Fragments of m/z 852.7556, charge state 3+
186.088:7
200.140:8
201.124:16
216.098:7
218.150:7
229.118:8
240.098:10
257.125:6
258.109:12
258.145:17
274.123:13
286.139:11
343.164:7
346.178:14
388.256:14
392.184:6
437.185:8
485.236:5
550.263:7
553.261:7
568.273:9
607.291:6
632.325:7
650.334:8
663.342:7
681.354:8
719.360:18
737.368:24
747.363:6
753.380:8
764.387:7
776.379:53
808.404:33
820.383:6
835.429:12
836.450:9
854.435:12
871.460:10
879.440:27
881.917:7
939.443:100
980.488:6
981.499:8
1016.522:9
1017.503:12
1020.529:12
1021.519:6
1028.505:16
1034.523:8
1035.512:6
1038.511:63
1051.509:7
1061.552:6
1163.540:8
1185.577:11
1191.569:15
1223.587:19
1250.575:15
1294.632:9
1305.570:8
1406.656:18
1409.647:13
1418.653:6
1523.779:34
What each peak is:
mz,ion
218.15,y2
388.26,y4
632.33,y6
719.36,y7
776.38,y8
939.44,y9
1038.51,y10
1223.59,y12
1294.63,y13
1409.65,y14
258.11,b2
485.24,b4
871.46,b8
1034.52,b9
200.14,y2-H2O
201.12,y2-NH3
240.10,b2-H2O
568.27,b5-H2O
681.35,b6-H2O
186.09,int. GQ
216.10,int. NT
229.12,int. LD
257.13,int. AGQ
286.14,int. DGL
392.18,int. YLD
Proposed peptides:
* EQINTLTAYLDAGQVYGSEDGLAK (confident)
Modifications: none | Formula: C111H174N28O41 | Monoisotopic mass: 2555.2391 Da | Mass error: +2.3 ppm | Matched intensity: 49% | Taxon: Danio rerio

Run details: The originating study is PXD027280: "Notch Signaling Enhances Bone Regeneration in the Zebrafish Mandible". Species sampled: Danio rerio. The sample: material: regenerating mandible tissue. Digestion of the proteins employed trypsin. The data come from Q Exactive HF. The peak lists were processed by MaxQuant, which moves fragments of known charge to their 1+ m/z.